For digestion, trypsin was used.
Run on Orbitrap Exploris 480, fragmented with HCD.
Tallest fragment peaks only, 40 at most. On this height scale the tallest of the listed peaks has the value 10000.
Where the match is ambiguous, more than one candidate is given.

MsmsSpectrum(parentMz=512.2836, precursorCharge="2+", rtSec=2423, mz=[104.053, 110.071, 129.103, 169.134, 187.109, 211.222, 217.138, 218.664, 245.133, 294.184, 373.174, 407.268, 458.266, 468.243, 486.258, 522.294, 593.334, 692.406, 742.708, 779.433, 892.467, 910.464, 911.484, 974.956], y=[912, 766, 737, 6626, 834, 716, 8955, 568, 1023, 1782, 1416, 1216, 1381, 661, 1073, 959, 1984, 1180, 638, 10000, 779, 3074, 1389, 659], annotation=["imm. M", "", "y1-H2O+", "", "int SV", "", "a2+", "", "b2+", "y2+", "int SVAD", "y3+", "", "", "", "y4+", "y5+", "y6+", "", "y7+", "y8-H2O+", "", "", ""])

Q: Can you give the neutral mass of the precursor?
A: Take the m/z, subtract 1.00728, multiply what remains by 2, and you get 1022.553 Da.

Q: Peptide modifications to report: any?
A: Negative.

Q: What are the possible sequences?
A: IMSVADLFK
Conf.: secure
Alternative assignments: none close

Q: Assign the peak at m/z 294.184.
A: m/z 294.184 = y2+; the last 2 residues (FK), charge 1+.

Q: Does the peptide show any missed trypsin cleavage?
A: Count: 0.

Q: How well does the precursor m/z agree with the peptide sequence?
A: A theoretical m/z of 512.2808 puts the error at +5.5 ppm.